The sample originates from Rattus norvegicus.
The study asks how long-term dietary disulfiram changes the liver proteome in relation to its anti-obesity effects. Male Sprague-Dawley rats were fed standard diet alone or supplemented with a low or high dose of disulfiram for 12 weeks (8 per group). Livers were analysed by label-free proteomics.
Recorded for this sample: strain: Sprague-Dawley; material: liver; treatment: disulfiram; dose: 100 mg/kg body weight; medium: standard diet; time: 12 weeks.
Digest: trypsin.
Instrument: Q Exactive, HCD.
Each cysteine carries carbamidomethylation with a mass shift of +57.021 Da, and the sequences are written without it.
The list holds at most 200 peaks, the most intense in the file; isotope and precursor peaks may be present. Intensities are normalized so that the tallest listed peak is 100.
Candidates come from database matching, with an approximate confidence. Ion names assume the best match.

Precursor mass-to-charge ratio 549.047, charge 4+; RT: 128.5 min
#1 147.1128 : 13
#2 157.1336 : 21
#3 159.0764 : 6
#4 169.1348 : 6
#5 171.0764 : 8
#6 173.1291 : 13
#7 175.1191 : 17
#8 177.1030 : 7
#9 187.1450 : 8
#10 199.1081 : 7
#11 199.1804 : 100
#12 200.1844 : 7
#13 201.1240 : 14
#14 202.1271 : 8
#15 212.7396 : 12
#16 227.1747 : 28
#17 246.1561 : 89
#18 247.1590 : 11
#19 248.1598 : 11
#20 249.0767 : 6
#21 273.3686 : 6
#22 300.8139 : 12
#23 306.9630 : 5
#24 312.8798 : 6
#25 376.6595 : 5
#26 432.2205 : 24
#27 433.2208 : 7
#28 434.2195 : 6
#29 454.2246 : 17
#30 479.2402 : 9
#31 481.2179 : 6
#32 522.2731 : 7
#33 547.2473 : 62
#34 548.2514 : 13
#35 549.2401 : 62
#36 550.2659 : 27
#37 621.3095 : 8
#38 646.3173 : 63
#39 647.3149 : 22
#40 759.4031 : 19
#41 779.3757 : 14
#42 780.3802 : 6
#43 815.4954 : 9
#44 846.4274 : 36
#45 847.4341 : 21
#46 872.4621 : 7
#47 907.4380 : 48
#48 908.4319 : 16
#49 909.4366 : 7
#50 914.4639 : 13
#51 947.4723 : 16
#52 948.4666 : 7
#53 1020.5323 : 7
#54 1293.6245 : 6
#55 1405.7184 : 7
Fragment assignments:
175.1191  y1
246.1561  y2
432.2205  y4
547.2473  y5
646.3173  y6
759.4031  y7
846.4274  y8
947.4723  y9
227.1747  b2
522.2731  y10-NH3^2+
872.4621  b17-H2O^2+
199.1804  a2
159.0764  internal AS
173.1291  internal SL-CO
201.1240  internal SL
479.2402  internal PPFH
200.1844  a2 M+1
247.1590  y2 M+1
433.2208  y4 M+1
548.2514  y5 M+1
647.3149  y6 M+1
847.4341  y8 M+1
Candidate peptides:
1) LIPPFHAASAQLTSLVDADAR (90%)
Share of listed intensity explained: 59%; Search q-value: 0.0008; Measured neutral mass: 2192.159 Da